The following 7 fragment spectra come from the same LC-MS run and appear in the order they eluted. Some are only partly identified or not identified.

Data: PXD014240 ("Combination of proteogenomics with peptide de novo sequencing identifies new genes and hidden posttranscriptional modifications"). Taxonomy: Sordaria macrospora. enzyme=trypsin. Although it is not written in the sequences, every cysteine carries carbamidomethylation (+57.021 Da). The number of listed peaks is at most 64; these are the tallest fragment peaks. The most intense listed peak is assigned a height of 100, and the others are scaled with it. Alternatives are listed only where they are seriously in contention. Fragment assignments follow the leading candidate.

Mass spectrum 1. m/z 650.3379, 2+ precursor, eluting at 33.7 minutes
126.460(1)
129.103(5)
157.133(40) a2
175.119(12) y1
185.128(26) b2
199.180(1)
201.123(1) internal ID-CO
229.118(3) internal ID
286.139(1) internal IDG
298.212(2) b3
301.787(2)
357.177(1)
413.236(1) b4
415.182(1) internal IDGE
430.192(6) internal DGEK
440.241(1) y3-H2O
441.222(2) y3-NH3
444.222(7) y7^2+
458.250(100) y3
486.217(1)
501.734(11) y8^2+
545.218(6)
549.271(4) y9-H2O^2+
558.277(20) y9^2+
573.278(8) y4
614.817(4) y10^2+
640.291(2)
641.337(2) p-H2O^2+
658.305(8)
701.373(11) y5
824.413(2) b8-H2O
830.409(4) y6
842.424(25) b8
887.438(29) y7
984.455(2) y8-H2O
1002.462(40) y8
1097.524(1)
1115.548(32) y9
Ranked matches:
1. AIIDGEKDPWR 99%
Chemical formula: C58H90N16O18; Calculated mass: 1298.6619 Da; Measured neutral mass: 1298.661 Da

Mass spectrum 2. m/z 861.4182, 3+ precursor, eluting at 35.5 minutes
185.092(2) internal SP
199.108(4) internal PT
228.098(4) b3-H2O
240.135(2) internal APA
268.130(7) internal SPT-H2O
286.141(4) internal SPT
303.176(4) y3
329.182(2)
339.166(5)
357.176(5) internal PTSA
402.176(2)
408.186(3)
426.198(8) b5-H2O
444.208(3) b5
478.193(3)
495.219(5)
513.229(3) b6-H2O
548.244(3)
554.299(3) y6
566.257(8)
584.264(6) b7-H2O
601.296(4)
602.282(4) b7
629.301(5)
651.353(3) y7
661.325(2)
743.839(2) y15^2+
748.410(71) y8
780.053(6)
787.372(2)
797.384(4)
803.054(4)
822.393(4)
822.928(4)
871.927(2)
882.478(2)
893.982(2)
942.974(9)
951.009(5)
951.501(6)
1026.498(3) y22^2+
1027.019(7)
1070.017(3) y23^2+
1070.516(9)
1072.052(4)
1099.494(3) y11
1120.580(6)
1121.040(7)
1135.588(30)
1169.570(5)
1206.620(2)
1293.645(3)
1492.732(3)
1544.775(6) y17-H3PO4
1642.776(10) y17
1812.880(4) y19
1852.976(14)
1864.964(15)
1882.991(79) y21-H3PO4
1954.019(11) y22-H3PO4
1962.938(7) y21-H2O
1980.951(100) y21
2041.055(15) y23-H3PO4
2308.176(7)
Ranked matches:
1. ASSPTSAPAAVGVSSGRPSS[+79.9663]PPPPGGAR 75%
2. ASSPTSAPAAVGVSSGRPS[+79.9663]SPPPPGGAR 10%
Too few site-determining ions to place the modification firmly.
Measured neutral mass: 2581.233 Da

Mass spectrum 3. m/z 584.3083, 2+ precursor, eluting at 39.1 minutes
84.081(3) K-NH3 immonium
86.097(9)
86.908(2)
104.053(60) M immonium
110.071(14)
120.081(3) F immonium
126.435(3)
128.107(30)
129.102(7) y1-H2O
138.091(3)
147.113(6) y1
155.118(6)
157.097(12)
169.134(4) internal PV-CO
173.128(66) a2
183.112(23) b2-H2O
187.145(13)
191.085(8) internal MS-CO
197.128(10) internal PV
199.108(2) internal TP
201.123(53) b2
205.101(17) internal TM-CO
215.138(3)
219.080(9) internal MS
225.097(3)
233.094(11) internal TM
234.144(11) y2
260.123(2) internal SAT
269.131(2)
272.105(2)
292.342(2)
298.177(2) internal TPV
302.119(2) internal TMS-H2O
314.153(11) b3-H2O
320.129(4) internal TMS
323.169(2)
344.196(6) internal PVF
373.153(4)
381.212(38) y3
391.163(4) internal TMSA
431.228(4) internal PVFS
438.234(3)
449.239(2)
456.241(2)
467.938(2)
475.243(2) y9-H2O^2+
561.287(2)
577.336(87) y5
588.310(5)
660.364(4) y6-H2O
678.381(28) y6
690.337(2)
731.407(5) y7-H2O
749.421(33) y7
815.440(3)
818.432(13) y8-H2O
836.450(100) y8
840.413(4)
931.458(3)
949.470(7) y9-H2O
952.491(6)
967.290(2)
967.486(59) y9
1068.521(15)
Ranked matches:
1. VTMSATPVFSK 99%
Chemical formula: C52H86N12O16S; Calculated mass: 1166.6005 Da; Measured neutral mass: 1166.602 Da

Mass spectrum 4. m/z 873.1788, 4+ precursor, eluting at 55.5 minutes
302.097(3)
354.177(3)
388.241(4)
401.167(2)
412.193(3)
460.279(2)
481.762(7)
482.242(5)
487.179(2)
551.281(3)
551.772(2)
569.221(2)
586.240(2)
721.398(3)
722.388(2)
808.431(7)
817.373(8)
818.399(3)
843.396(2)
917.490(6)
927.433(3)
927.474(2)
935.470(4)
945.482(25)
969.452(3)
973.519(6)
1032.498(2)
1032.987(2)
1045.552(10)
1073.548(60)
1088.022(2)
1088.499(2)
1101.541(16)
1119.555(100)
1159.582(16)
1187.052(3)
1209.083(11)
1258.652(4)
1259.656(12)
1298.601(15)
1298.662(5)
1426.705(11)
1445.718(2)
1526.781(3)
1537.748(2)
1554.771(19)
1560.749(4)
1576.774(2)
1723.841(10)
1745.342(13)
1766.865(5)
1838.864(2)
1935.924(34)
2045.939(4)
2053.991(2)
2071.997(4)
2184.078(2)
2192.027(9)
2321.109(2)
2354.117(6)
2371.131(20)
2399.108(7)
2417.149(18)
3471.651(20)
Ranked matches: no reliable match
Measured neutral mass: 3488.686 Da

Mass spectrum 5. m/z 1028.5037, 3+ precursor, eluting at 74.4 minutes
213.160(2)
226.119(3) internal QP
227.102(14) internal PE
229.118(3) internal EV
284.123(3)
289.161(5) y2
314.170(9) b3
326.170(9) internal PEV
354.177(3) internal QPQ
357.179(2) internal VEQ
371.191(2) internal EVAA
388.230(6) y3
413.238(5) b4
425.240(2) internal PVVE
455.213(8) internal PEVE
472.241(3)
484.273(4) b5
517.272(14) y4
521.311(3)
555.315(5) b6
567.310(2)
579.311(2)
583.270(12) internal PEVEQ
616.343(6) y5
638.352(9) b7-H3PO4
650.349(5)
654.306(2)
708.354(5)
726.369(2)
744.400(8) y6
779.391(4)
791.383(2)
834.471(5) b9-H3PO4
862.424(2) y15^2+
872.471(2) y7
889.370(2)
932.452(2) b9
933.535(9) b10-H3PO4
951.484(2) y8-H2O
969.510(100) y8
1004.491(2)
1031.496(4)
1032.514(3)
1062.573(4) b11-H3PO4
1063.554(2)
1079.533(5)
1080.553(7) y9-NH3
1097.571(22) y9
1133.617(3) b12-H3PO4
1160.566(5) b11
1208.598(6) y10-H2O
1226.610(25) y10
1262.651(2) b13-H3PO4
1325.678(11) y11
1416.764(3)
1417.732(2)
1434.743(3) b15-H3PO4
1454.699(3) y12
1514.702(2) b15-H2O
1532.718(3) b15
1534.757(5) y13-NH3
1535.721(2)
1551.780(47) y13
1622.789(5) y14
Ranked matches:
1. AIEVAAT[+79.9663]PVVEAETAPEVEQPQQVEVNR 98%
Chemical formula: C129H212N35O50P; Calculated mass: 3082.4860 Da; Measured neutral mass: 3082.489 Da

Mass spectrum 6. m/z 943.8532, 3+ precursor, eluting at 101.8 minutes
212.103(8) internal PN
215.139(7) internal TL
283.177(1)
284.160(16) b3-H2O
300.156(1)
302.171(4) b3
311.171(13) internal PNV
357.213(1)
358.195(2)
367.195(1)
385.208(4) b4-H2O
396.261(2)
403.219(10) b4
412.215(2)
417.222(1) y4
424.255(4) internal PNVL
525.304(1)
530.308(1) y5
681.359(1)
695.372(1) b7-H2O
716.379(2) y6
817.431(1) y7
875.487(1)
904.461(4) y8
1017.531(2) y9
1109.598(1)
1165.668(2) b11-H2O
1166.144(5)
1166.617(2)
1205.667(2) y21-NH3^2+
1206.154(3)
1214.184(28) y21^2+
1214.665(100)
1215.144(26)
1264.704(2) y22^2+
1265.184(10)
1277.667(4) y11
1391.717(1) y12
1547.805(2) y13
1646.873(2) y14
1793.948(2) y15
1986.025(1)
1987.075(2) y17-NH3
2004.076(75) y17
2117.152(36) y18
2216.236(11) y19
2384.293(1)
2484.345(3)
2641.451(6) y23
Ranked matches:
1. STLTPNVLPLFVRNPYLSTWLGNAR 99%
Chemical formula: C131H205N35O35; Calculated mass: 2828.5337 Da; Measured neutral mass: 2828.538 Da

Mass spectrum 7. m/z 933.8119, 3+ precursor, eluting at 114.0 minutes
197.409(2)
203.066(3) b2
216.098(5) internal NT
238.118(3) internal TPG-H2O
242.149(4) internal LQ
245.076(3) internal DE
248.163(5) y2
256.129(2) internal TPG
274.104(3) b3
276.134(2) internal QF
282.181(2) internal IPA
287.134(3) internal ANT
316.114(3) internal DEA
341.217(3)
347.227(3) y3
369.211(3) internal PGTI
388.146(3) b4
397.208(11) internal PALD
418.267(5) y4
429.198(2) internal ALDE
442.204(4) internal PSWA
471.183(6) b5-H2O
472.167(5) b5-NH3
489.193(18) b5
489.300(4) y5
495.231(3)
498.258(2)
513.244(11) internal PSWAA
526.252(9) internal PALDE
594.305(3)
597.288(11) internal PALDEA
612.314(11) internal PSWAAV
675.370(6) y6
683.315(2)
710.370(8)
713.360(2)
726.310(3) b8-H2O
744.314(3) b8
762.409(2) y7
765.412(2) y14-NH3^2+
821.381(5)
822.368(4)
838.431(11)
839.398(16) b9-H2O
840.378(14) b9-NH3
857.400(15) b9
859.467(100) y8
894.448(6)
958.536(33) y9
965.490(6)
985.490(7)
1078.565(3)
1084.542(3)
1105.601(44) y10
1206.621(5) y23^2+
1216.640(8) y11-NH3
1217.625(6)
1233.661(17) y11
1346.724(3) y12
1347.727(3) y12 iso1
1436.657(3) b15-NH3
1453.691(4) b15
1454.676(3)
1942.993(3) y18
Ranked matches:
1. SDANTPGTIPALDEALQFVPSWAAVTK 99%
Chemical formula: C126H195N31O41; Calculated mass: 2798.4127 Da; Measured neutral mass: 2798.414 Da